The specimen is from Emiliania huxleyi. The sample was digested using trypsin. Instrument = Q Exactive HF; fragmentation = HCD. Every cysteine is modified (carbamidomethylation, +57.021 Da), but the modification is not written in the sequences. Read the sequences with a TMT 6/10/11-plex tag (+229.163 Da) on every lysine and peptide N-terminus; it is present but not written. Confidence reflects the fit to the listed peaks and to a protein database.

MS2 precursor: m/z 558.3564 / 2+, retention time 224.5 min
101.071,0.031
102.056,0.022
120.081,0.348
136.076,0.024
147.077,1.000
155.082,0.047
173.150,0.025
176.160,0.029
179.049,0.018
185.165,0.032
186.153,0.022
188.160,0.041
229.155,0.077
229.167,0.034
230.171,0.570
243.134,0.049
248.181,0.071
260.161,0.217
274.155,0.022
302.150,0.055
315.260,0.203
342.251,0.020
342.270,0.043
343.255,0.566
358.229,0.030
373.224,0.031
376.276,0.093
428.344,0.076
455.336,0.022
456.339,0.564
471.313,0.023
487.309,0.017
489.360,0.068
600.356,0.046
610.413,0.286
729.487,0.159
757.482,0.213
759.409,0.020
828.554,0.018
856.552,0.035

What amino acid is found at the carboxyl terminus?
Residue: glutamine (Q).

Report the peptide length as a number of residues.
Residue count: 8.

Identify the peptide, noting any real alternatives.
IIPGFVIQ
Confidence: 0.99
Alternatives: none close

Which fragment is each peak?
Q immonium 101.071, F immonium 120.081, y1 147.077, int(PG) 155.082, cleaved tag 230.171, y2-NH3 243.134, y2 260.161, int(PGF) 302.150, a1 315.260, b1 343.255, a2 428.344, b2 456.339, b4 610.413, a5 729.487, b5 757.482, a6 828.554, b6 856.552

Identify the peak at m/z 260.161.
The identity of the m/z 260.161 peak is y2: the last 2 residues (IQ), charge 1+.

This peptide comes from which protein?
Peptidyl-prolyl cis-trans isomerase (EMIHUDRAFT_363813, R1FDT9), residues 77 to 84.